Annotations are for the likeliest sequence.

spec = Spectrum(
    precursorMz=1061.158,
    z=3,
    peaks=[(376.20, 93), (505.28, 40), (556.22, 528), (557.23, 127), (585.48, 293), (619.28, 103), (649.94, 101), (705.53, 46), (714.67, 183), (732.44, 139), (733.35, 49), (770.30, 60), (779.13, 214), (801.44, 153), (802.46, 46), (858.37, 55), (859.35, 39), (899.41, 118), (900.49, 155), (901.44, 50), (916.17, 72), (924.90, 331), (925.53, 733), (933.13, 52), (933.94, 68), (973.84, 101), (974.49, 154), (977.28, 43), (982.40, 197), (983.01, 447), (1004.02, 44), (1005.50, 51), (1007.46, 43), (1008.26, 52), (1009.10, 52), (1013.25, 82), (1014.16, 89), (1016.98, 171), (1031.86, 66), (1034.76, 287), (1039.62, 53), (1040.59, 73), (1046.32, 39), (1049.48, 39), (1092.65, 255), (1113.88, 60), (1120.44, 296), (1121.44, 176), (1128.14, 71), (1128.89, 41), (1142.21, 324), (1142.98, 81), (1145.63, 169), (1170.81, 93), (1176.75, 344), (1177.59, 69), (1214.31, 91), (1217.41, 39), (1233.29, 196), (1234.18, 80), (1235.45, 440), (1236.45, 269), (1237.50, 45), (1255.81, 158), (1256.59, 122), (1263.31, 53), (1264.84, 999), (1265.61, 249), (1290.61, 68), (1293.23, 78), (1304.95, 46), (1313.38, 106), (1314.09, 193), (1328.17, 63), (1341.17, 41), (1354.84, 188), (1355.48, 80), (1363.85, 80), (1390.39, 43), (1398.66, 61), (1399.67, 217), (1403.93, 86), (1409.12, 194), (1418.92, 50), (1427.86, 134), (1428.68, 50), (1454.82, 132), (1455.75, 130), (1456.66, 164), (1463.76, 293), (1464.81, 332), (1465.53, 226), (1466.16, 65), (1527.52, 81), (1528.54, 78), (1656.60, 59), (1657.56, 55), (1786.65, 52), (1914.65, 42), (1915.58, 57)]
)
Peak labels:
| m/z | ion |
|---|---|
| 376.20 | y1 +K(+229.16) |
| 505.28 | y2 +E |
| 619.28 | y3 +N |
| 732.44 | y4 +I |
| 899.41 | y5 +S(+79.97) |
| 973.84 | y13 2+ |
| 1263.31 | y18 2+ |
| 1313.38 | y19 2+ +T |
| 1399.67 | y21 2+ +GD |
| 556.22 | b4 |
| 858.37 | b7 +TSN |
| 1120.44 | b9 +FD |
| 1235.45 | b10 +D |
| 1398.66 | b11 +Y |
| 1527.52 | b12 +E |
| 1656.60 | b13 +E |
| 1914.65 | b15 +EE |
| 1092.65 | b17 2+ +IR |
| 1142.21 | b18 2+ +V |
| 1403.93 | b22 2+ |
| 801.44 | y5-H3PO4 |
| 900.49 | y6-H3PO4 |
| 585.48 | y8-H3PO4 2+ |
| 1427.86 | y10-H3PO4 |
| 779.13 | y11-H3PO4 2+ |
| 924.90 | y13-H3PO4 2+ |
| 982.40 | y14-H3PO4 2+ |
| 1170.81 | y17-H3PO4 2+ |
| 1214.31 | y18-H3PO4 2+ |
| 1264.84 | y19-H3PO4 2+ |
| 1176.75 | b19-H3PO4 2+ |
| 1233.29 | b20-H3PO4 2+ |
| 1354.84 | b22-H3PO4 2+ |
| 649.94 | y13 3+ or y9-H3PO4 2+ |
| 557.23 | b4 iso1 |
| 733.35 | y4 iso1 |
| 802.46 | y5-H3PO4 iso1 |
| 859.35 | b7 iso1 |
| 901.44 | y6-H3PO4 iso1 |
| 1121.44 | b9 iso1 |
| 1236.45 | b10 iso1 |
| 1428.68 | y10-H3PO4 iso1 |
| 1528.54 | b12 iso1 |
| 1657.56 | b13 iso1 |
| 1915.58 | b15 iso1 |
Candidate: (+229.16)-GPGDTSNFDDYEEEEIRVS(+79.97)INEK(+229.16) (0.99)
Mods: a TMT 6/10/11-plex tag on the N-terminus, phosphorylation on S19 and a TMT 6/10/11-plex tag on K23
Molecular formula: C127[13C]8H208N31[15N]2O53P
Calculated monoisotopic mass: 3180.4542 Da
Intensity explained: 54%
Bonds covered: 16 of 22
Source protein: cAMP-dependent protein kinase catalytic subunit alpha (PRKACA, P17612)
Neutral mass: 3180.452 Da
Order not fixed by the main ion series: G1-P2, G3-D4, S6-N7, F8-D9, I16-R17

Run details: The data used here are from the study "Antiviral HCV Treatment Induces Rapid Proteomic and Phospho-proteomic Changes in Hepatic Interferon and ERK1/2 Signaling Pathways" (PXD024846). The sample was obtained from Homo sapiens. Sample conditions: material: liver biopsy; clinical group: chronic hepatitis C virus infection; treatment: before and after direct-acting antiviral therapy mixed in TMT plex. These spectra were measured on Orbitrap Fusion. Fragments were measured at unit resolution, so match them within 0.5 m/z.